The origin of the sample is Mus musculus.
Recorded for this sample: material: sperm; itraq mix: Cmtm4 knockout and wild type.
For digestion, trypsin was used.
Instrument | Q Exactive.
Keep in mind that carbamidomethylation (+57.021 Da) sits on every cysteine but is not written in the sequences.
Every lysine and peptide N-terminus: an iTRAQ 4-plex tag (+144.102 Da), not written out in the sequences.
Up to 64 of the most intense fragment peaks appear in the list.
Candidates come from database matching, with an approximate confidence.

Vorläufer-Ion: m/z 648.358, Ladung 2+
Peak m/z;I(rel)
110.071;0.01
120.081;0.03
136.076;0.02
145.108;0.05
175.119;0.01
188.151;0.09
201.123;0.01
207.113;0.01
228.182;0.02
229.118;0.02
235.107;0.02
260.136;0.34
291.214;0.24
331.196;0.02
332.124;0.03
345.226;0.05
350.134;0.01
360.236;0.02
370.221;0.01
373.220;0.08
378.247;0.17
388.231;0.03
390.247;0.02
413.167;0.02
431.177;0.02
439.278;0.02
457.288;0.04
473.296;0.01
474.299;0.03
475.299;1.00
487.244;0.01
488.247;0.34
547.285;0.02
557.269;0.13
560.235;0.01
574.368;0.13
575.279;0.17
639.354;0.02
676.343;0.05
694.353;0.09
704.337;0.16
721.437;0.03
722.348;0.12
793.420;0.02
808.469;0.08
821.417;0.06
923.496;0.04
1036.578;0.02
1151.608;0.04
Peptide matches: {"DIDSFVPSK": "confident"}
Mods: only the fixed ones
Chemical formula: C53[13C]6H94N12[15N]2O18
Monoisotopic mass: 1294.7013 Da
Explained intensity: 89%
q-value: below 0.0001
Source protein: Dihydrolipoyllysine-residue acetyltransferase component of pyruvate dehydrogenase complex, mitochondrial (Dlat, Q8BMF4)
Position in protein: 383-391
Species: Mus musculus
Measured neutral mass: 1294.701 Da
Order taken from the database: none
Assignments: [(120.081, "imm. F"), (145.108, "tag ion"), (201.123, "internal-ID-CO"), (207.113, "internal-SF-CO"), (229.118, "internal-ID"), (235.107, "internal-SF"), (260.136, "b1"), (291.214, "y1"), (332.124, "internal-DSF-H2O"), (345.226, "a2"), (350.134, "internal-DSF"), (360.236, "y2-H2O"), (373.220, "b2"), (378.247, "y2"), (457.288, "y3-H2O"), (475.299, "y3"), (488.247, "b3"), (547.285, "a4"), (557.269, "b4-H2O"), (574.368, "y4"), (575.279, "b4"), (639.354, "parent-H2O²⁺"), (694.353, "a5"), (704.337, "b5-H2O"), (721.437, "y5"), (722.348, "b5"), (793.420, "a6"), (808.469, "y6"), (821.417, "b6"), (923.496, "y7"), (1036.578, "y8")]